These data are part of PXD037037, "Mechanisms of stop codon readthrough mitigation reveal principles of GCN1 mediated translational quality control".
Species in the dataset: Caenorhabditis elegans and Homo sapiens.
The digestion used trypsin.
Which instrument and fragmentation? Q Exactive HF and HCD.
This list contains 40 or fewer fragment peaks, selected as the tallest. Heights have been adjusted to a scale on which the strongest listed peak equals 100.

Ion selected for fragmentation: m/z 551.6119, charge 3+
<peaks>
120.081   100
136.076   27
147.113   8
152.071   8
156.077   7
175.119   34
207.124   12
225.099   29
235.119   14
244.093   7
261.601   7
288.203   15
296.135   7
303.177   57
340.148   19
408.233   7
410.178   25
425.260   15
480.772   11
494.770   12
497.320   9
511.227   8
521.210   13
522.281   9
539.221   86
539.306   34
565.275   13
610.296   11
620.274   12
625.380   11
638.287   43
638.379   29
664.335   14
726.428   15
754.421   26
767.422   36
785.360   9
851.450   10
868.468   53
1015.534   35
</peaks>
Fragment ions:
- 175.12: y1 +R
- 288.20: y2 +L
- 425.26: y3 +H
- 539.31: y4 +N
- 638.38: y5 +V
- 767.42: y6 +E
- 868.47: y7 +T
- 1015.53: y8 +F
- 225.10: b2 +HS
- 296.14: b3 +A
- 410.18: b4 +N
- 539.22: b5 +E
- 638.29: b6 +V
- 785.36: b7 +F
- 408.23: y3-NH3
- 522.28: y4-NH3
- 521.21: b5-H2O
- 261.60: b5-NH3 2+
- 620.27: b6-H2O
- 511.23: a5
- 610.30: a6
- 244.09: NE internal
- 120.08: F immonium
First choice: HSANEVFTEVNHLR
Confidence: high
Mods: none
Elemental formula: C71H109N23O23
Error: +4.4 ppm
Share of listed intensity explained: 70%
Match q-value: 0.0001
Source protein: Nematode cuticle collagen N-terminal domain-containing protein (col-98, O17805)
Residues: 55-68
Species: Caenorhabditis elegans
Neutral mass: 1651.814 Da
Residues whose order the peaks leave open: H1-S2